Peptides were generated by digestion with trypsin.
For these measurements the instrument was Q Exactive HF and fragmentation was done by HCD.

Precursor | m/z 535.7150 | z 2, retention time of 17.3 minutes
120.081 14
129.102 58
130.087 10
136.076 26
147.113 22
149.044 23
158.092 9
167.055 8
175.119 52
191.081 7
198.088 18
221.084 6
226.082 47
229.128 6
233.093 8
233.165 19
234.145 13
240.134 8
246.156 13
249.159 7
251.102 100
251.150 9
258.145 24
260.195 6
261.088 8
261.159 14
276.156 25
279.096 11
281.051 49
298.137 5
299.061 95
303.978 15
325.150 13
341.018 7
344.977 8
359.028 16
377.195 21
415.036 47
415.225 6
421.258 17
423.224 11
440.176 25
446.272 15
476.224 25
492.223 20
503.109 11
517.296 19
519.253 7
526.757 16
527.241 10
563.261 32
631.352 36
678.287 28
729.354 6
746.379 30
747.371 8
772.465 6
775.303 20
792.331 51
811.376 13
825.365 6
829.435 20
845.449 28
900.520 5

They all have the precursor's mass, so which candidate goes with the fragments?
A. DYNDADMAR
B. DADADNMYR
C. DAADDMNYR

DYNDADMAR, choice A. Matched b and y ions: 8 for A, 1 for B and 1 for C.

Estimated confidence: 0.99
Ions assigned: 136.076: immonium Y; 158.092: y1-NH3+; 175.119: y1+; 229.128: y2-NH3+; 246.156: y2+; 251.102: a2+; 261.088: b2-H2O+; 279.096: b2+; 377.195: y3+; 492.223: y4+; 563.261: y5+; 678.287: y6+; 775.303: y7-NH3+; 792.331: y7+